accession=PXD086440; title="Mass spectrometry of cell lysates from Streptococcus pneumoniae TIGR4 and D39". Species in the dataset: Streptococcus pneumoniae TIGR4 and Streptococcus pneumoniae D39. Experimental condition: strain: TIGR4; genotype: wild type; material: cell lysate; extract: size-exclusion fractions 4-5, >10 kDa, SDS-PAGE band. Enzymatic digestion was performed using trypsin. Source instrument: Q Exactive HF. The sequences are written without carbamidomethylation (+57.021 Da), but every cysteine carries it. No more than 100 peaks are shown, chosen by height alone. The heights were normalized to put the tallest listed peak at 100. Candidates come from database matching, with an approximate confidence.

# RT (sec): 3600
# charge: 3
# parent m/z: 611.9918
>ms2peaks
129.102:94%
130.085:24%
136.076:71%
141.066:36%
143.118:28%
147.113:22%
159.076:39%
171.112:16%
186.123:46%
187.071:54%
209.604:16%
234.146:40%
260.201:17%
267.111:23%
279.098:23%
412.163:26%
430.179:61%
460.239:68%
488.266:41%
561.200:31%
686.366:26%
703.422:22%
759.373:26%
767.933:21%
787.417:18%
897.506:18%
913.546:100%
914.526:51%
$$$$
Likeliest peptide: GEIYDASGKPLVENTLK
Probability: 0.65
Other contenders: GEIYDASGKPLVENTIK, probability 0.25
I/L variants: identical fragment masses.
Peak labels, assuming the first: y8 913.55; y1-H2O 129.10; immonium Y 136.08; b2 187.07; a2 159.08; y13 2+ 686.37; y1-NH3 130.09; y1 147.11; y2 260.20